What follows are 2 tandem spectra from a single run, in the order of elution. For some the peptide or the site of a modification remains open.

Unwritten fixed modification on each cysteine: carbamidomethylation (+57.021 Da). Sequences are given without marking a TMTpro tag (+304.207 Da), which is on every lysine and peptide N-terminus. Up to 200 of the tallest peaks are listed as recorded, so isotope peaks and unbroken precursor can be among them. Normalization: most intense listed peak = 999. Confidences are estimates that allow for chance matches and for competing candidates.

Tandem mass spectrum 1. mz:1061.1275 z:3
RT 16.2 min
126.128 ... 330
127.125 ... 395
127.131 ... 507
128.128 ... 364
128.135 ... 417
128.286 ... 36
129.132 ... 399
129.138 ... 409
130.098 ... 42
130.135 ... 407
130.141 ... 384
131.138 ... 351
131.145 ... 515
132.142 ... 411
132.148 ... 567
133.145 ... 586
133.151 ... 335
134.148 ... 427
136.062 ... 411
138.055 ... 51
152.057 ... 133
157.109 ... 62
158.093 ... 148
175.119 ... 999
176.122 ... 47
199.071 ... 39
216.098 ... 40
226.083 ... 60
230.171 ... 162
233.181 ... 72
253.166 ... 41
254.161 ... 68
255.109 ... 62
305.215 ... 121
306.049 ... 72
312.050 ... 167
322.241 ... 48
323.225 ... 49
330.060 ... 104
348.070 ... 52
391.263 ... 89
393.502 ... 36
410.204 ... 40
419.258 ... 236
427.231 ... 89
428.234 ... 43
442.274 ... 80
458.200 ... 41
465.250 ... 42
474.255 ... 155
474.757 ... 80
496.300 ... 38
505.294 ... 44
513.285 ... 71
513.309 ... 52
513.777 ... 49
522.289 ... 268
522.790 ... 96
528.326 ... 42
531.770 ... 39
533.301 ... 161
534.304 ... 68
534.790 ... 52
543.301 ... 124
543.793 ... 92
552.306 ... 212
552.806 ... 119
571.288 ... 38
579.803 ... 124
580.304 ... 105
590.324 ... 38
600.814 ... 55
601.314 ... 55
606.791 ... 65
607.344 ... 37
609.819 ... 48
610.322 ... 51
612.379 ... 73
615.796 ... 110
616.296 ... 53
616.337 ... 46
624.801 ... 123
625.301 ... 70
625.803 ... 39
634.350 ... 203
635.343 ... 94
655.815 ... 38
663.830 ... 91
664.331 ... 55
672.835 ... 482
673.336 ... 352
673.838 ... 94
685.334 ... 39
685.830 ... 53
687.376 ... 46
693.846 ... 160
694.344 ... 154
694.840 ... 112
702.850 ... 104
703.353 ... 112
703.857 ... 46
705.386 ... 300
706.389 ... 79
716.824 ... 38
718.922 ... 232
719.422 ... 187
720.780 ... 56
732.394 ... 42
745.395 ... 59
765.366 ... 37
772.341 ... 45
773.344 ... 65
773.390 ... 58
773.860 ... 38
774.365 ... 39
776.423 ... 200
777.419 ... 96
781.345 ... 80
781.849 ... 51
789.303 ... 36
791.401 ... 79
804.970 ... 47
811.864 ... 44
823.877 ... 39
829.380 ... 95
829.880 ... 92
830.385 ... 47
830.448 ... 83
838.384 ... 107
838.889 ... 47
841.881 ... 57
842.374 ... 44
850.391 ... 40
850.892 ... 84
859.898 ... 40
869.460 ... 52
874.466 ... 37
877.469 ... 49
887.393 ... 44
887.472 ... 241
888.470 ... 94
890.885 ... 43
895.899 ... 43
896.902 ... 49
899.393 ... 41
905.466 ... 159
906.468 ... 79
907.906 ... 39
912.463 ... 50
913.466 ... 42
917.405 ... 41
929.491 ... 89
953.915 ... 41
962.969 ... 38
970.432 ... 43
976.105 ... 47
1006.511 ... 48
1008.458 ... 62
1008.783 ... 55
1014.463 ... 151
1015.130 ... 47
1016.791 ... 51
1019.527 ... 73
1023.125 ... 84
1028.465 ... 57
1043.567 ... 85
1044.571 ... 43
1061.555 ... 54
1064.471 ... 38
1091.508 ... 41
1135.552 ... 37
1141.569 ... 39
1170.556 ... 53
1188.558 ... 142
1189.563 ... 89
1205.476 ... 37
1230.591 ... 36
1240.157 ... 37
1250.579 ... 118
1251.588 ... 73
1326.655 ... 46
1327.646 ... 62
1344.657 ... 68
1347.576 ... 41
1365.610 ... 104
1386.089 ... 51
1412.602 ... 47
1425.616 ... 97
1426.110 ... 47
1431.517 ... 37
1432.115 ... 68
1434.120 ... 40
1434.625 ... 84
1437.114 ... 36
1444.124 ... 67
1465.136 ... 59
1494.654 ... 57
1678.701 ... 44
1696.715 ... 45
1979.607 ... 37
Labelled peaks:
y1 +R	175.12
b1 +N	419.26
b2 +N	533.30
b3 +T	634.35
b4 +A	705.39
b5 +A	776.42
b10	1365.61
b11 +E	1494.65
b13 +SD	1696.72
y1-H2O	157.11
y1-NH3	158.09
y10-H3PO4	929.49
y10-H3PO4++	465.25
y11-H3PO4++	543.30
y12-H3PO4++	600.81
y14-H3PO4++	693.85
b3-H2O	616.34
b4-H2O	687.38
b13-H2O	1678.70
a1	391.26
int GGT	216.10
int GEDR	458.20
cleaved tag	305.22
reporter	126.13
reporter	127.13
reporter	127.13
reporter	128.13
reporter	128.14
reporter	129.13
reporter	129.14
reporter	130.14
reporter	130.14
reporter	131.14
reporter	131.15
reporter	132.14
reporter	132.15
reporter	133.15
reporter	133.15
reporter	134.15
y1 iso1	176.12
b2 iso1	534.30
y12-H3PO4++ iso1	601.31
y14-H3PO4++ iso1	694.34
y14-H3PO4++ iso2	694.84
b4 iso1	706.39
Call: NNTAADTEDEESDGEDRGGGTSGS(ph)LRR isolated at M+1 (toss-up, 40%); NNTAADTEDEESDGEDRGGGTS(ph)GSLRR isolated at M+1 (long shot, 30%); NNTAADTEDEESDGEDRGGGT(ph)SGSLRR isolated at M+1 (long shot, 15%); another sequence or form (long shot, 15%)
From protein: Nipped-B-like protein (Nipbl, Q6KCD5)

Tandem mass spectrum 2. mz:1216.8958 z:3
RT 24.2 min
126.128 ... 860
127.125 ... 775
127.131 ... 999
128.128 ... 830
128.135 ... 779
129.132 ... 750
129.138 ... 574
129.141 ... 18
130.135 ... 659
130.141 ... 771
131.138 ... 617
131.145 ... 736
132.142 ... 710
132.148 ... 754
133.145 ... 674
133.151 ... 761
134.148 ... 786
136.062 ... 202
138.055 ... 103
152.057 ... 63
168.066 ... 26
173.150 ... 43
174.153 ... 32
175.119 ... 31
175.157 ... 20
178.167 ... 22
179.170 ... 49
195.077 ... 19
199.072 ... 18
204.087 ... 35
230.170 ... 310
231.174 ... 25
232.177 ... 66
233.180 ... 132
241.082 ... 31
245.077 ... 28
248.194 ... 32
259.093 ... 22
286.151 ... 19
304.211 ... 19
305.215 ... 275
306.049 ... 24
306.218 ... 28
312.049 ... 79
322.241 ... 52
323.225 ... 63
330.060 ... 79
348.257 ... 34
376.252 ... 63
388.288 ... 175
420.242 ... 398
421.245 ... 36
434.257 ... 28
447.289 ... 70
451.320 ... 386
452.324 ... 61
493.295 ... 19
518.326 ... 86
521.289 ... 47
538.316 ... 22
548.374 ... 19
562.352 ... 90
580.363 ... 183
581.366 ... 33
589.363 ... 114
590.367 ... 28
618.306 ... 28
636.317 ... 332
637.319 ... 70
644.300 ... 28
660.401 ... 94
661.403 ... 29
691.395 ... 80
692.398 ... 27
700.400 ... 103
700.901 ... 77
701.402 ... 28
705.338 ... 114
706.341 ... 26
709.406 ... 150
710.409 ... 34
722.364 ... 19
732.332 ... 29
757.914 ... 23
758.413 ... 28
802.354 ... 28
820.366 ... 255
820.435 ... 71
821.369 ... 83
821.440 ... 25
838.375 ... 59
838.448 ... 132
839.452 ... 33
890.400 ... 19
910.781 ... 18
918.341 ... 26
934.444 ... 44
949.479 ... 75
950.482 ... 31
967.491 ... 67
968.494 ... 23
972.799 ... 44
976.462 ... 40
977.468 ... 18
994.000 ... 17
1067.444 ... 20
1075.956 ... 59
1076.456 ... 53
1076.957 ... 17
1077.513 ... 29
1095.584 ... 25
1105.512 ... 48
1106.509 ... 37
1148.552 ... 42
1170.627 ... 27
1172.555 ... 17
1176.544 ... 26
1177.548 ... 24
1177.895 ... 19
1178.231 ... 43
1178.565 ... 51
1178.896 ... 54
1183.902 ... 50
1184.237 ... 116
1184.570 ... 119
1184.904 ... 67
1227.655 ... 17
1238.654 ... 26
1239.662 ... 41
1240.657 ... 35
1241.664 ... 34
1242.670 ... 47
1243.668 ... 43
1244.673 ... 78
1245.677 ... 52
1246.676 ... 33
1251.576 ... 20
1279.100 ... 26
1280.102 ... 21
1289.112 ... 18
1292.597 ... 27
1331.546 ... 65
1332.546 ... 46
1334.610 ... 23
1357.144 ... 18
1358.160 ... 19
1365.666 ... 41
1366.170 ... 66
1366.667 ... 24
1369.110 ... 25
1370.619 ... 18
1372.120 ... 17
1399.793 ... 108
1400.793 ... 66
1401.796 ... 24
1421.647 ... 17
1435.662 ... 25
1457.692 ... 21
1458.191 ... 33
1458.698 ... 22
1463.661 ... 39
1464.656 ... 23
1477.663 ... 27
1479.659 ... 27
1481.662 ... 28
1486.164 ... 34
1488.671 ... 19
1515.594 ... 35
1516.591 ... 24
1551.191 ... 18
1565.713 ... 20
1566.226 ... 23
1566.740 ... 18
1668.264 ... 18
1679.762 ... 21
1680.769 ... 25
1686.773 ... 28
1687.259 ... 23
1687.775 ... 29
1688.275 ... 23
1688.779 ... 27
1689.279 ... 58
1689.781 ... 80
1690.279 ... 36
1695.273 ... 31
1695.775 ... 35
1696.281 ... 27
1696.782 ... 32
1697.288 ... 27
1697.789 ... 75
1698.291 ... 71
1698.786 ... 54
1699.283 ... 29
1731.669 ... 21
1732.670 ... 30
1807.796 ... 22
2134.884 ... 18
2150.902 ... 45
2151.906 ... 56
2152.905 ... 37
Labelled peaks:
y1 +K	451.32
y2 +E	580.36
y3 +E	709.41
y4 +E	838.45
y5 +E	967.49
y6 +K	1399.79
y6++	700.40
y7++ +D	757.91
y19++	1365.67
b1 +D	420.24
b2 +T	521.29
b3 +D	636.32
b5 +S(ph)D	918.34
b9	1331.55
y2-H2O	562.35
y3-H2O	691.40
y4-H2O	820.44
y5-H2O	949.48
y18-NH3++	1279.10
y21-H3PO4++	1457.69
b3-H2O	618.31
b4-H3PO4	705.34
b5-H3PO4	820.37
b6-H3PO4	976.46
b7-H3PO4	1105.51
b8-H3PO4	1176.54
b10-H3PO4	1334.61
b11-H3PO4	1463.66
b11-H3PO4++	732.33
b15-H3PO4	1807.80
b18-H3PO4	2150.90
b18-H3PO4++	1075.96
a2	493.30
precursor-H3PO4+++	1183.90
int EE-H2O	241.08
int EE	259.09
int RE	286.15
cleaved tag	305.22
reporter	126.13
reporter	127.13
reporter	127.13
reporter	128.13
reporter	128.14
reporter	129.13
reporter	129.14
reporter	129.14
reporter	130.14
reporter	130.14
reporter	131.14
reporter	131.15
reporter	132.14
reporter	132.15
reporter	133.15
reporter	133.15
reporter	134.15
cleaved tag iso1	306.22
b1 iso1	421.25
y1 iso1	452.32
y2 iso1	581.37
b3 iso1	637.32
y3-H2O iso1	692.40
y6++ iso1	700.90
y6++ iso2	701.40
b4-H3PO4 iso1	706.34
y3 iso1	710.41
y7++ iso1	758.41
b5-H3PO4 iso1	821.37
y4-H2O iso1	821.44
y4 iso1	839.45
y5-H2O iso1	950.48
y5 iso1	968.49
b6-H3PO4 iso1	977.47
b18-H3PO4++ iso1	1076.46
b18-H3PO4++ iso2	1076.96
b7-H3PO4 iso1	1106.51
b8-H3PO4 iso1	1177.55
precursor-H3PO4+++ iso1	1184.24
precursor-H3PO4+++ iso2	1184.57
precursor-H3PO4+++ iso3	1184.90
b9 iso1	1332.55
y19++ iso1	1366.17
y19++ iso2	1366.67
y6 iso1	1400.79
y6 iso2	1401.80
y21-H3PO4++ iso1	1458.19
y21-H3PO4++ iso2	1458.70
b11-H3PO4 iso1	1464.66
b18-H3PO4 iso1	2151.91
b18-H3PO4 iso2	2152.91
Call: DTDS(ph)DREAGTETGGENNDKEEEEK isolated at M+1 (likely, 65%); DTDSDREAGT(ph)ETGGENNDKEEEEK isolated at M+1 (long shot, 25%); DTDSDREAGTET(ph)GGENNDKEEEEK isolated at M+1 (long shot, 10%)
From protein: Histone-lysine N-methyltransferase EZH2 (Ezh2, Q61188)

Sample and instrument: Sample source (organism): Mus musculus. The study looks for mechanisms of therapeutic escape in CRLF2-rearranged Ph-like acute lymphoblastic leukemia patient-derived xenografts treated in vivo with the JAK inhibitor ruxolitinib. Leukemia cells harvested at five treatment timepoints from two xenograft models were combined in one TMT16 phosphoproteomics pool. The pool was fractionated, and each run is one fraction. Sample conditions: run type: fraction series; material: leukemia cells from xenograft; health: CRLF2-rearranged Ph-like B-cell acute lymphoblastic leukemia; treatment: ruxolitinib in vivo; extract: TiO2 phosphopeptide enrichment; mixed channels: ruxolitinib 0, 3, 7, 28, 56 days in two xenograft models; fraction: 4. Enzyme used for proteolysis: trypsin. Fragmentation was carried out by HCD, with Q Exactive HF as the instrument.